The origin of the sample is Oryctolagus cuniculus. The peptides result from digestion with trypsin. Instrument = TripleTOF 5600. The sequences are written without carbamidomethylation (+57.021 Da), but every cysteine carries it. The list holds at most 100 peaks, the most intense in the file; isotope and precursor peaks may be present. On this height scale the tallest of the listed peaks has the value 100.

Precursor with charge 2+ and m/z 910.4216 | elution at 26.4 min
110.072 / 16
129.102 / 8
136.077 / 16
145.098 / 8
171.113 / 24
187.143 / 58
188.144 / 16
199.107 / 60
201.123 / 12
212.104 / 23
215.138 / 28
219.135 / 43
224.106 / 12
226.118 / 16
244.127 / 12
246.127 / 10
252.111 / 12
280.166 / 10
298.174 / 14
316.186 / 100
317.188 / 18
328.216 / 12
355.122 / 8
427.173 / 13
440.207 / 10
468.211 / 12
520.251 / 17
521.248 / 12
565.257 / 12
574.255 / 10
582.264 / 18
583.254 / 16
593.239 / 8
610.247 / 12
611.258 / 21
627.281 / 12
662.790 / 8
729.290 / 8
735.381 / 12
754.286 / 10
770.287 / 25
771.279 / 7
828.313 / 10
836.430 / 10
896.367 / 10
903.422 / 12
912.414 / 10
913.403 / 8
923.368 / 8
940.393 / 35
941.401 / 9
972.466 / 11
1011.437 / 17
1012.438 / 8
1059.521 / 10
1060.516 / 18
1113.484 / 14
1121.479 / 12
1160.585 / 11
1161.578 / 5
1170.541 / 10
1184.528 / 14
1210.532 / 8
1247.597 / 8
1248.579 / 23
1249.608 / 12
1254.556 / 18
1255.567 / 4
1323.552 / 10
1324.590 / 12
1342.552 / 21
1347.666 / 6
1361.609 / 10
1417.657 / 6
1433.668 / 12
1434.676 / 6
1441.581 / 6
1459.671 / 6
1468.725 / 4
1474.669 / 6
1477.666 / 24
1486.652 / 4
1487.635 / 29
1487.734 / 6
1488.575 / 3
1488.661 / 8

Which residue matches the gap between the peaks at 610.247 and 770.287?
Here the gap is 160.040, a match for cysteine (C) with carbamidomethylation with its residue mass of 160.031.

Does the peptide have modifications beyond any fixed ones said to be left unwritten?
Modifications to report: none.

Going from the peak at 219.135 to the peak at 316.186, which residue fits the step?
The residue mass of proline (P) is 97.053, which matches the gap of 97.051.

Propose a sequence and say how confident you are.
{"DKDNHCGIATAASYPTV": 0.99}

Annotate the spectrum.
y2 = 219.135, y3 = 316.186, b2 = 244.127, b5 = 610.247, b6 = 770.287, b8 = 940.393, b9 = 1011.437, b12 = 1254.556, y2-H2O = 201.123, y3-H2O = 298.174, b2-H2O = 226.118, b5-NH3 = 593.239, b8-NH3 = 923.368, b11-H2O++ = 583.254, b13-H2O = 1323.552, b13-NH3++ = 662.790, b14-H2O = 1486.652, b14-NH3 = 1487.635, a5 = 582.264, immonium H = 110.072, immonium Y = 136.077, y3 isotope = 317.188, b8 isotope = 941.401, b9 isotope = 1012.438, b12 isotope = 1255.567